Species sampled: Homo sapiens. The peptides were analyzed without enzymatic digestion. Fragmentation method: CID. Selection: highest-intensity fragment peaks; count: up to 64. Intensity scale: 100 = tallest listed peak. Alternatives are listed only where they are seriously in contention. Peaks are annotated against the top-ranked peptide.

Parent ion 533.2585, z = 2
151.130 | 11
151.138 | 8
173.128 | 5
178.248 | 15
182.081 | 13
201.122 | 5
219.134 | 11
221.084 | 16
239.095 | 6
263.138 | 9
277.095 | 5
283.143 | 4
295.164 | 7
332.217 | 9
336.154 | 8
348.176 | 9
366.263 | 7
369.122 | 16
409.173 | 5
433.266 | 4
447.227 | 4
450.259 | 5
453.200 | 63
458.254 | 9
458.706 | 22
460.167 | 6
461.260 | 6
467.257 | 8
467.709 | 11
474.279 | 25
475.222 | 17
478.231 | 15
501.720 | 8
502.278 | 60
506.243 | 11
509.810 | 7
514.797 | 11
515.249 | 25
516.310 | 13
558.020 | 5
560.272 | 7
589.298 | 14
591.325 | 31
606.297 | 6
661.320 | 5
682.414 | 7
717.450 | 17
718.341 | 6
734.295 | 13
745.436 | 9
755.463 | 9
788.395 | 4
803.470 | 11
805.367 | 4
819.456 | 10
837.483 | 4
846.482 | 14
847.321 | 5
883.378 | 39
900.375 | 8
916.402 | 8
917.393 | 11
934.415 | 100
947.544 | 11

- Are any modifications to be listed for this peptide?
  None to report.

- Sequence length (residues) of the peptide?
  10 residues.

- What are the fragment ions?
  y3 +SEL (348.176), y5 +TG (506.243), b5 (560.272), b6 +T (661.320), b7 +G (718.341), b8 +S (805.367), b9 +E (934.415), b9-18 (916.402)

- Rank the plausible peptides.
  FPLDSTGSEL (confidence 0.99)